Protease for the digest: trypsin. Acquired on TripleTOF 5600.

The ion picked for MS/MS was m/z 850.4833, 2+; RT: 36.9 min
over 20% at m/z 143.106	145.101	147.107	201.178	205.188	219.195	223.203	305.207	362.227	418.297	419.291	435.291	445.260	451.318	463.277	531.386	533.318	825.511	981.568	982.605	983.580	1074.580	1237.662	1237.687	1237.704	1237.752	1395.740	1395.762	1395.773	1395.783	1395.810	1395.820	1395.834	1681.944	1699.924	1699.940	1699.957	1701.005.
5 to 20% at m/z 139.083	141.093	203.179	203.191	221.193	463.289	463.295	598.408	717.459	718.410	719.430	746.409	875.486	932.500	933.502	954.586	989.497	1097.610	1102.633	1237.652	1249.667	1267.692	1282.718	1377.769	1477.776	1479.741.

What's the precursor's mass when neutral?
Mass (neutral) 1698.952 Da, computed as (m/z − 1.00728) × 2.

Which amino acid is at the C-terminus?
K = lysine.

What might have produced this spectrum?
  [+304.2054]-GTPWEGGLFK[+304.2054] (confidence 99%)

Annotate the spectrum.
362.227	b1+
435.291	a2+
451.318	y1+
463.277	b2+
746.409	b4+
825.511	y5+
989.497	b7+
1237.687	y8+
1249.667	b9+
1699.957	p+